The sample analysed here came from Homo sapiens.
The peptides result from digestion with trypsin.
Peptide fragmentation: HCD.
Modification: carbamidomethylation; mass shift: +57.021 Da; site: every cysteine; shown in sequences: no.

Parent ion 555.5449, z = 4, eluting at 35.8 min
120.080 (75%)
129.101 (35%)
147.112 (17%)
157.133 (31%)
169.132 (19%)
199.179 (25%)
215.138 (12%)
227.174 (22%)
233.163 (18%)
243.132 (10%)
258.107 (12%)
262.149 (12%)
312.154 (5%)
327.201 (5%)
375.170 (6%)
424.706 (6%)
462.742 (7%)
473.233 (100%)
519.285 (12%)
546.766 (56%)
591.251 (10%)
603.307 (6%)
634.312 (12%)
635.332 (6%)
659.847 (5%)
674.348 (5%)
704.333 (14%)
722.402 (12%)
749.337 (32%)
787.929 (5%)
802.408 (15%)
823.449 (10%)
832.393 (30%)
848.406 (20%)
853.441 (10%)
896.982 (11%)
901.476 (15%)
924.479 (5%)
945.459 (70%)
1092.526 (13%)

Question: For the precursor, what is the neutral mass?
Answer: 2218.150 Da, obtained as 4 × (m/z − 1.00728).

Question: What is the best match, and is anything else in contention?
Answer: MKDLSLGGVLLFPVDDKESR
Confidence: almost certain, 99%
Other candidates: none

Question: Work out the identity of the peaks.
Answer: 120.080 imm(F), 199.179 int. LL-CO, 227.174 int. LL, 262.149 y2, 312.154 int. PVD, 327.201 int. LGGV, 375.170 b3, 424.706 y7^2+, 473.233 y8^2+, 519.285 y4, 546.766 y9^2+, 603.307 y10^2+, 634.312 y5, 659.847 y11^2+, 749.337 y6, 802.408 b8, 848.406 y7, 901.476 b9, 945.459 y8, 1092.526 y9

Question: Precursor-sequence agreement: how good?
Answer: Against the calculated m/z of 555.5490, the error is -7.3 ppm.

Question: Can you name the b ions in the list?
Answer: b3, b8 and b9.